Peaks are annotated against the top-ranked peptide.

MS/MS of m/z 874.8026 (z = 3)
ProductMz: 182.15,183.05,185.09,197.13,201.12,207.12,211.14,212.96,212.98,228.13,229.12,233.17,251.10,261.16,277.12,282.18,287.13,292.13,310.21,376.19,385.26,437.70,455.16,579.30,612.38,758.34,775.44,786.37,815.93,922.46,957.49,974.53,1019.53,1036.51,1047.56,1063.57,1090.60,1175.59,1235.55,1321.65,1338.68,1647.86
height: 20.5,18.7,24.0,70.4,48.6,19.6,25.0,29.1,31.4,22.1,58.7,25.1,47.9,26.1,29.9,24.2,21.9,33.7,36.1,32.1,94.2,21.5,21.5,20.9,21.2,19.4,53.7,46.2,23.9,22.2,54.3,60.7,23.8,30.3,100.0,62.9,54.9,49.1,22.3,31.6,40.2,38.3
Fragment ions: 197.13 internal PV, 201.12 a2, 211.14 internal IP, 228.13 internal LN, 229.12 b2, 292.13 internal YQ, 310.21 internal IPV, 385.26 y3, 579.30 y10-18^2+, 612.38 y5, 775.44 y6, 815.93 y14-17^2+, 957.49 b9-18, 1047.56 y9, 1175.59 y10, 1321.65 y11-17, 1338.68 y11, 1647.86 y14
Best hit: DLLNFTGTIPVIYQGNTYNIPIR
Assignment confidence: very likely, 90%
PTMs: none
Monoisotopic mass: 2621.3853 Da
Intensity explained: 53%
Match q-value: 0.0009
Organism: Bos taurus
Measured neutral mass: 2621.386 Da
Residues the ladder does not order: D1-L2, L3-I9, P10-I12, G15-T17, N19-I20, P21-R23

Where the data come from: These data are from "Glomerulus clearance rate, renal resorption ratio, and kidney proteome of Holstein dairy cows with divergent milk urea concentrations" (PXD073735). The material is from Bos taurus. The sample: strain: German Holstein; material: kidney cortex and medulla; medium: total mixed ration, 15% crude protein. The protease here was trypsin. Measurements were performed with Q Exactive HF as the instrument.